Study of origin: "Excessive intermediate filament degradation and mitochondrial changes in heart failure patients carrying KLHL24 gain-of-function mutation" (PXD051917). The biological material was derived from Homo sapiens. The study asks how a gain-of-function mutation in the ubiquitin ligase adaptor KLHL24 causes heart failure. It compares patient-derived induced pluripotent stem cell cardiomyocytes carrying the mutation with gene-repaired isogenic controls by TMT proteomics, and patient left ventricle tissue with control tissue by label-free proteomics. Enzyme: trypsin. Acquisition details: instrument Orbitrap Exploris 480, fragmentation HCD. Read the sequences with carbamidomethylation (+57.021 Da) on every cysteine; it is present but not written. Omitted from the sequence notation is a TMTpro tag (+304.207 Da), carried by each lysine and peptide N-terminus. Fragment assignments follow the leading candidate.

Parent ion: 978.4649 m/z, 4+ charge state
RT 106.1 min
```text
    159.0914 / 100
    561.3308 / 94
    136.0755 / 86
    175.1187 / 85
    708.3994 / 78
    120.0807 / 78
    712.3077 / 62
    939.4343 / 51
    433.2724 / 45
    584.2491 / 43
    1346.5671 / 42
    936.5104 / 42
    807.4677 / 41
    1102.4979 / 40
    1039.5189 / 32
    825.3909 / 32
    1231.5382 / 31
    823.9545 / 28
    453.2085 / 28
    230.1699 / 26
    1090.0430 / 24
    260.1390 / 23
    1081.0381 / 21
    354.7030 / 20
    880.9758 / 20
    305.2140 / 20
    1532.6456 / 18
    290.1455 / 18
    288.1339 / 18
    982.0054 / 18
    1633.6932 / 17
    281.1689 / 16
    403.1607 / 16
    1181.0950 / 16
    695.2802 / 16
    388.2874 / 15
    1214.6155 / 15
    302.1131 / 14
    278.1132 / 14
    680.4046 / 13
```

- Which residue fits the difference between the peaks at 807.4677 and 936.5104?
  The residue matching the gap of 129.0427 is glutamate (E), residue mass 129.0426.

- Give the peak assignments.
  {"159.0914": "immonium W", "561.3308": "b2", "136.0755": "immonium Y", "175.1187": "y1", "708.3994": "b3", "120.0807": "immonium F", "712.3077": "y5", "939.4343": "y7", "433.2724": "b1", "584.2491": "y4", "1346.5671": "y10", "936.5104": "b5", "807.4677": "b4", "1102.4979": "y8", "1039.5189": "b12++", "825.3909": "y6", "1231.5382": "y9", "823.9545": "b8++", "453.2085": "y3", "1090.0430": "b13++", "260.1390": "TW-CO internal", "1081.0381": "b13-H2O++", "880.9758": "b9++", "305.2140": "intact tag", "1532.6456": "y11", "290.1455": "y2", "288.1339": "TW internal", "982.0054": "b11++", "1633.6932": "y12", "403.1607": "TWD internal", "1181.0950": "b15-H2O++", "695.2802": "y5-NH3", "302.1131": "WD internal", "278.1132": "YN internal", "680.4046": "a3"}

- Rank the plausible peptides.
  QQFVEYDKNSDDTVTWDEYNIQMYDR
Confidence: secure

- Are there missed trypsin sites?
  The number of missed sites is 1: after K8.

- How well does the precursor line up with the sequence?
  Theoretical m/z 978.4645; mass error +0.4 ppm.